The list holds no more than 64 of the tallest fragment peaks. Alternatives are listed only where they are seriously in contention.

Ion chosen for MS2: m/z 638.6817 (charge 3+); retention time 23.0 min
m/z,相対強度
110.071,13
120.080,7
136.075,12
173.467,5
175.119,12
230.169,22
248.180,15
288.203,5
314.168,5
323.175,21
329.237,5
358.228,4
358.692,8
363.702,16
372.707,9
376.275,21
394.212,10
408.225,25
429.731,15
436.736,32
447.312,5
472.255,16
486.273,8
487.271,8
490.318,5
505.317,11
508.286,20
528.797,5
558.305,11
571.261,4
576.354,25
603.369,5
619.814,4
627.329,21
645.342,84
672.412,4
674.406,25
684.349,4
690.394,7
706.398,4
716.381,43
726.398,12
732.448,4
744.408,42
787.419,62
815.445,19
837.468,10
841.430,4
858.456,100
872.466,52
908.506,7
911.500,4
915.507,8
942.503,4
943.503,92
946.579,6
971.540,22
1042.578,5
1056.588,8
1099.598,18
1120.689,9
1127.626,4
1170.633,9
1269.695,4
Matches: {"(+229.16)-QEASVAGAIAAAH(+57.02)YIR": 0.30}
Observed mass: 1913.023 Da
Assigned peaks: {"immonium H": 110.071, "immonium Y": 136.075, "y1": 175.119, "cleaved tag": 230.169, "y2": 288.203, "y4^2": 323.175, "b1": 358.228, "y5^2": 358.692, "y6^2": 394.212, "y7^2": 429.731, "y8^2": 486.273, "b2": 487.271, "b3": 558.305, "b4-18": 627.329, "b4": 645.342, "y5": 716.381, "b5-18": 726.398, "b5": 744.408, "y6": 787.419, "b6": 815.445, "y7-17": 841.430, "y7": 858.456, "b7": 872.466, "a8": 915.507, "b8": 943.503, "y8": 971.540, "y9": 1042.578, "b9": 1056.588, "y10": 1099.598, "b10": 1127.626, "y11": 1170.633, "b12": 1269.695}

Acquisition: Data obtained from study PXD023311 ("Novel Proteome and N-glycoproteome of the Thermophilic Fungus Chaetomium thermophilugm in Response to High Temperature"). Origin (species): Thermochaetoides thermophila. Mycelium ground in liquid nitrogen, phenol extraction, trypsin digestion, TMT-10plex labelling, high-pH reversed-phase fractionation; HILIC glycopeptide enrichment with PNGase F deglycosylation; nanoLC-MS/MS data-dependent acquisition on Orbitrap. Sample conditions: strain: CGMCC 3.17990; material: mycelium; medium: CCM medium; time: 3 days growth; temperature: 30, 50 and 55 °C mixed in one TMT set; fraction: 12. Protein cleavage by trypsin. How were the spectra acquired? On Q Exactive Plus, using HCD.